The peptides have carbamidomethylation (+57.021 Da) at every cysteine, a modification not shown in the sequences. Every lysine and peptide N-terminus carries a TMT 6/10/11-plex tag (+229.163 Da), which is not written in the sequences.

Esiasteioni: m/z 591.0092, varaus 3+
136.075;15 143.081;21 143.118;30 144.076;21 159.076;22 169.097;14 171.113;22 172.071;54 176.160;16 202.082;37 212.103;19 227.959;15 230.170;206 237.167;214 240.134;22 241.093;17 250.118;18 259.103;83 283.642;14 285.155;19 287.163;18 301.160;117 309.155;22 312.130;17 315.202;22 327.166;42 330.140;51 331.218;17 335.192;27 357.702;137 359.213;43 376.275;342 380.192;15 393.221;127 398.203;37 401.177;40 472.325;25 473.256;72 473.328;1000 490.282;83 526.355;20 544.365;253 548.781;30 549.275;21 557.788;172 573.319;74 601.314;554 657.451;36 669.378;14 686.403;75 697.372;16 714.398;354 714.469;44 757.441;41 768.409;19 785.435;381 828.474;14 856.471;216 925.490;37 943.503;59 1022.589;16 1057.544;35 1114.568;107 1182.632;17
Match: ENQLAASNGLAPK - firm
Monoisotopic mass: 1770.0041 Da
Error: +0.9 ppm
Protein: Kinesin-like protein (pav, Q8SXT9)
Position in protein: 388-400
Residues whose order the peaks leave open: none
What each peak is: {"473.33": "y2", "601.31": "b3", "785.44": "b5", "714.40": "b4", "376.28": "y1", "544.37": "y3", "856.47": "b6", "237.17": "y2²⁺", "230.17": "whole tag", "1114.57": "b9", "259.10": "int. SNG", "686.40": "a4", "573.32": "a3", "473.26": "b2", "943.50": "b7", "172.07": "int. NG", "330.14": "int. ASNG", "714.47": "y5", "359.21": "b1", "757.44": "a5", "202.08": "int. SN", "925.49": "b7-H2O", "657.45": "y4", "1057.54": "b8", "143.12": "int. GL-CO", "171.11": "int. GL", "159.08": "int. AS", "144.08": "int. NG-CO", "143.08": "int. AA", "526.36": "y3-H2O", "285.16": "int. NGL", "768.41": "b5-NH3", "241.09": "int. SNG-H2O", "331.22": "a1", "697.37": "b4-NH3", "169.10": "int. AP", "828.47": "a6"}

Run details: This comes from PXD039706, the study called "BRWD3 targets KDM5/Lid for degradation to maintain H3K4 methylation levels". This one is from Drosophila melanogaster. Sample details: material: embryos; time: 18-24 h after egg laying; extract: anti-HA immunoprecipitation; mixed conditions: BRWD3-HA IP and Oregon-R control IP, 3 replicates each. Protease: trypsin. Spectra were acquired by HCD fragmentation; the instrument was Orbitrap Fusion.